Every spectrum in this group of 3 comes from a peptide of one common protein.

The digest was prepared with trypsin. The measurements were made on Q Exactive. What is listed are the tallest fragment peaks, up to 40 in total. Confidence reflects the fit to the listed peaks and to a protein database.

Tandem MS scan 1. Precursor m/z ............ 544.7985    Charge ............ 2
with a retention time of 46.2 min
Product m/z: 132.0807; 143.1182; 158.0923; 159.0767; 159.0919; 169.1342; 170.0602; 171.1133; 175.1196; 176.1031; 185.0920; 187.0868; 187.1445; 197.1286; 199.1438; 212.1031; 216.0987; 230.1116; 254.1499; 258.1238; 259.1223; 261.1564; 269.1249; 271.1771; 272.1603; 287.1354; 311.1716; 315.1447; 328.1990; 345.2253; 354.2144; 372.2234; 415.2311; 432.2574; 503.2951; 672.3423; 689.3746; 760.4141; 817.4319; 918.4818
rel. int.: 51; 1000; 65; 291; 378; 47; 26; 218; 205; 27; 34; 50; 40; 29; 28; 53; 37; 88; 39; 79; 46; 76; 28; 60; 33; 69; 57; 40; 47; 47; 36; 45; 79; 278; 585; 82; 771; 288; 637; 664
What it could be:
  GITGAWASGIR (confidence 99%)
Explained peaks:
  175.1196 y1 +R
  345.2253 y3 +GI
  432.2574 y4 +S
  503.2951 y5 +A
  689.3746 y6 +W
  760.4141 y7 +A
  817.4319 y8 +G
  918.4818 y9 +T
  171.1133 b2 +GI
  272.1603 b3 +T
  158.0923 y1-NH3
  271.1771 y2-NH3
  328.1990 y3-NH3
  415.2311 y4-NH3
  672.3423 y6-NH3
  254.1499 b3-H2O
  311.1716 b4-H2O
  143.1182 a2
  159.0767 int TG
  216.0987 int ASG
  258.1238 int AW
  315.1447 int GAW
  159.0919 immonium W

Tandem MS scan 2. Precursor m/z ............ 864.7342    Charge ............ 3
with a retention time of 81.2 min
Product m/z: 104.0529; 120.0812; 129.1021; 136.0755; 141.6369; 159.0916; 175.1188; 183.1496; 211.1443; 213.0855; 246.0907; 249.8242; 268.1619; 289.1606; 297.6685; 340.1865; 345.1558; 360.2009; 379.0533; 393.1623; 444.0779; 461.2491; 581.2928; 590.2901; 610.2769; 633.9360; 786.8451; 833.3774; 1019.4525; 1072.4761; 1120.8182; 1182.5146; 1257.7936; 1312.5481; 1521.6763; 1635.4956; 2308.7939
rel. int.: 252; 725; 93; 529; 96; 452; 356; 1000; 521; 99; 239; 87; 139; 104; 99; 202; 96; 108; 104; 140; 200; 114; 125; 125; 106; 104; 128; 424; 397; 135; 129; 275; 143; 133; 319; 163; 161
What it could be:
  MNFTYPIGFPIEYWNEETANR (confidence 99%)
Explained peaks:
  175.1188 y1 +R
  289.1606 y2 +N
  360.2009 y3 +A
  461.2491 y4 +T
  590.2901 y5 +E
  833.3774 y7 +NE
  1019.4525 y8 +W
  1182.5146 y9 +Y
  1521.6763 y12 +PIE
  246.0907 b2 +MN
  393.1623 b3 +F
  183.1496 int PI-CO
  211.1443 int PI
  340.1865 int PIE
  104.0529 immonium M
  120.0812 immonium F
  136.0755 immonium Y
  159.0916 immonium W

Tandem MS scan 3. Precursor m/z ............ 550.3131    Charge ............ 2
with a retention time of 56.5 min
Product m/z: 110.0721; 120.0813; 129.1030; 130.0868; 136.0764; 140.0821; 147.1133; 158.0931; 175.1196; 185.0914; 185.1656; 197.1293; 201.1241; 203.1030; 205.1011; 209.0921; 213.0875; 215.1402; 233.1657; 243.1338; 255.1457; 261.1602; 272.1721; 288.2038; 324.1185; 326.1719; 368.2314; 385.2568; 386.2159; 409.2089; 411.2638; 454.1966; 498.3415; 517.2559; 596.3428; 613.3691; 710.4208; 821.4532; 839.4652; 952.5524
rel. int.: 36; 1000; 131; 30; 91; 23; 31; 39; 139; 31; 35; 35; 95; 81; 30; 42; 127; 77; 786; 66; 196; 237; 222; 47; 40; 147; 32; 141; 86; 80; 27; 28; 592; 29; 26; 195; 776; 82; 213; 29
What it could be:
  FLEPDILPR (confidence 99%)
Explained peaks:
  175.1196 y1 +R
  272.1721 y2 +P
  385.2568 y3 +L
  498.3415 y4 +I
  613.3691 y5 +D
  710.4208 y6 +P
  839.4652 y7 +E
  952.5524 y8 +L
  261.1602 b2 +FL
  158.0931 y1-NH3
  255.1457 y2-NH3
  368.2314 y3-NH3
  596.3428 y5-NH3
  821.4532 y7-H2O
  233.1657 a2
  185.0914 int PD-CO
  213.0875 int PD
  215.1402 int LE-CO
  243.1338 int LE
  326.1719 int PDI
  120.0813 immonium F

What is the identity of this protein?
Pyridine nucleotide-disulfide oxidoreductase (FUT82_09305, A0A0B7GWH3, Treponema phagedenis).

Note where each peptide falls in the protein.
MNFTYPIGFPIEYWNEETANR (50-70), FLEPDILPR (78-86), GITGAWASGIR (407-417).

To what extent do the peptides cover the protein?
41 of 428 residues covered (10%).